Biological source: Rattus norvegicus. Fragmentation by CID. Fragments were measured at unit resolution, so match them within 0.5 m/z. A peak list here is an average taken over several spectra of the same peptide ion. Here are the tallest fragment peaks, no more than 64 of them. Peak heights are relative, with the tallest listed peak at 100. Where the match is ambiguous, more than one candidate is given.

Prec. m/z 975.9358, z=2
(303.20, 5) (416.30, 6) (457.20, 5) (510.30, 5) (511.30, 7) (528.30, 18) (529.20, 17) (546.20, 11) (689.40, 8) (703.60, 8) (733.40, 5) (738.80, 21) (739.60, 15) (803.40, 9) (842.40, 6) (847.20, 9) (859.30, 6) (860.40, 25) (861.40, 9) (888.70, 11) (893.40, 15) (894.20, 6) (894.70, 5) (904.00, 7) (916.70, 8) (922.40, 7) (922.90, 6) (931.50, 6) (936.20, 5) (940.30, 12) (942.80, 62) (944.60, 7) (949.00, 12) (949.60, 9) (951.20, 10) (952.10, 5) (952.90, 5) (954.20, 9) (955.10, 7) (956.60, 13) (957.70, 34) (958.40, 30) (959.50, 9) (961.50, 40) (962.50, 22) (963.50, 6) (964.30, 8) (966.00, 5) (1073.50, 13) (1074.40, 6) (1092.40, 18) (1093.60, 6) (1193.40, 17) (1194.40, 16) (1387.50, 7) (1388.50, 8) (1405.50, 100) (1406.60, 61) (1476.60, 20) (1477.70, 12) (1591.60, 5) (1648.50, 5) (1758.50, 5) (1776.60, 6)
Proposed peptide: GSNTDAPDTMTGNC(+57.02)LLQR
Estimated confidence: 99%
PTMs: carbamidomethylation on C14
Monoisotopic mass: 1949.8571 Da
Intensity explained: 57%
Backbone bonds with an ion: 14 of 17
Residues whose order the peaks leave open: G1-S2, P7-D8, C14-L15
Peak assignments: 1405.50 = y(12) | 1406.60 = y(12) 13C | 961.50 = y(8) | 860.40 = y(7) | 962.50 = y(8) 13C | 738.80 = y(13)++ | 1476.60 = y(13) | 1092.40 = y(9) | 528.30 = b(6)-H2O | 1193.40 = y(10) | 1073.50 = b(11)-H2O | 1477.70 = y(13) 13C | 546.20 = b(6) | 861.40 = y(7) 13C | 803.40 = y(6) | 847.20 = y(15)++ | 703.60 = y(12)++ | 689.40 = y(5) | 1388.50 = y(12)-NH3 | 1387.50 = y(12)-H2O | 904.00 = y(16)++ | 511.30 = y(4)-H2O | 1093.60 = y(9) 13C | 416.30 = y(3) | 859.30 = b(9) | 1776.60 = b(17) | 1648.50 = b(16) | 457.20 = b(5)-H2O | 1591.60 = y(14) | 1758.50 = b(17)-H2O | 303.20 = y(2)